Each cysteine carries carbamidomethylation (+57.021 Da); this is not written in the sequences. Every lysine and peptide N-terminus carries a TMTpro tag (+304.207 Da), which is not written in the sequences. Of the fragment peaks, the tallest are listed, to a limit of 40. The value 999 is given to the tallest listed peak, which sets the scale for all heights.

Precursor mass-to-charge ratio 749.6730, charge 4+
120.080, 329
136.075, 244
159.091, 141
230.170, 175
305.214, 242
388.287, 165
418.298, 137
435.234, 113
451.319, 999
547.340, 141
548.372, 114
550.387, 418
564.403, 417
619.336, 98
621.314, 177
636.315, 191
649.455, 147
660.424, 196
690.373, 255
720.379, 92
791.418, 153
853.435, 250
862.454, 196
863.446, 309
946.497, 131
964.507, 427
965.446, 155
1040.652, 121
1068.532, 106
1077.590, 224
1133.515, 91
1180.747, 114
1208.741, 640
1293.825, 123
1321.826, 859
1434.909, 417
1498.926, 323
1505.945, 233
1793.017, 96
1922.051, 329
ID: LRPGLAAGPALIAN(deam)GDELVAAVWPYR
Estimated confidence: very likely, 85%
Modified residues: deamidation on N14
Matched intensity: 44%
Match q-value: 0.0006
Precursor neutral mass: 2994.663 Da
Order not shown by the fragments: R2-G8, P9-A10, N14-D16, L18-V19, P24-R26
Interpreted peaks: 136.08: imm Y | 159.09: imm W | 305.21: cleaved tag | 418.30: b1 | 435.23: y3 | 621.31: y4 | 720.38: y5 | 791.42: y6 | 862.45: y7 | 1040.65: b8 | 1180.75: a10 | 1208.74: b10 | 1293.83: a11 | 1321.83: b11 | 1434.91: b12 | 1505.95: b13 | 1793.02: b16 | 1922.05: b17

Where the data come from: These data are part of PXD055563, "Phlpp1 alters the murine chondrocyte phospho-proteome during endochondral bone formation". The sample comes from Mus musculus. Experimental condition: material: chondrocytes; extract: total protein (unenriched); fraction: 01. The protein sample was treated with trypsin for digestion. Spectra were acquired on Orbitrap Fusion Lumos.